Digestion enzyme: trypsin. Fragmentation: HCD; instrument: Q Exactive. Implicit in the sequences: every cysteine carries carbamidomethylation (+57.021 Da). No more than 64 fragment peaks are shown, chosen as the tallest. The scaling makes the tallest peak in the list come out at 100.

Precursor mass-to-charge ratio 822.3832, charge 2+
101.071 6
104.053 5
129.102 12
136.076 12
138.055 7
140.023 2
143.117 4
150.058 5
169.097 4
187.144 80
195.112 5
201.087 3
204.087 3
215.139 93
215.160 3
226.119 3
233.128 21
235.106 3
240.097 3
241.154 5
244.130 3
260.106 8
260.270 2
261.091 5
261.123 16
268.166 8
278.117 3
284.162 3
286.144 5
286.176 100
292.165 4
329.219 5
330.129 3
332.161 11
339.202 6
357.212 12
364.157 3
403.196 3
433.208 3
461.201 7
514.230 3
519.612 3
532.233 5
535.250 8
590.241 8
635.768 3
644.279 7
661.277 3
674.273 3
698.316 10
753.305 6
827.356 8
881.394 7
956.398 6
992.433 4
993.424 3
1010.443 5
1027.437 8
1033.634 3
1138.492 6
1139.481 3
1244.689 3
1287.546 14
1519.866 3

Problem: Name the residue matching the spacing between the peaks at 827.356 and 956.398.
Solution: It works out to 129.042, which fits glutamate (E) (residue mass 129.043).

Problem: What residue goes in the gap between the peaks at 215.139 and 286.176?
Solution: That is a gap of 71.037, so it matches alanine (A) (residue mass 71.037).

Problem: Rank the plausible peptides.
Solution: TLAAPYAEEYKEQM - 99%

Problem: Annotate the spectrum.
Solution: 101.071: Imm-Q, 104.053: Imm-M, 136.076: Imm-Y, 150.058: y1, 169.097: internal-AP, 187.144: a2, 201.087: internal-AE, 215.139: b2, 233.128: internal-PY-CO, 235.106: internal-YA, 260.106: y2-H2O, 261.091: y2-NH3, 261.123: internal-PY, 268.166: b3-H2O, 278.117: y2, 286.176: b3, 292.165: internal-YK, 329.219: a4, 330.129: internal-AEE, 332.161: internal-APY, 339.202: b4-H2O, 357.212: b4, 403.196: internal-AAPY, 461.201: internal-PYAE, 535.250: y4, 590.241: internal-PYAEE, 635.768: y10-NH3 2+, 644.279: y10 2+, 698.316: y5, 753.305: internal-PYAEEY, 827.356: y6, 956.398: y7, 1027.437: y8, 1287.546: y10

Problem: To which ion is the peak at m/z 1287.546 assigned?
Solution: m/z 1287.546 is identified as y10, representing the last 10 residues (PYAEEYKEQM), charge 1+.

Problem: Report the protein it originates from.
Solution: Apolipoprotein A-I (apoa1, P27007), residues 202 to 215 (other genes whose proteins hold it: 2).

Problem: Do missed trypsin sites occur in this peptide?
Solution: 1 skipped, after K11.

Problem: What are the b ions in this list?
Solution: b2, b3 and b4.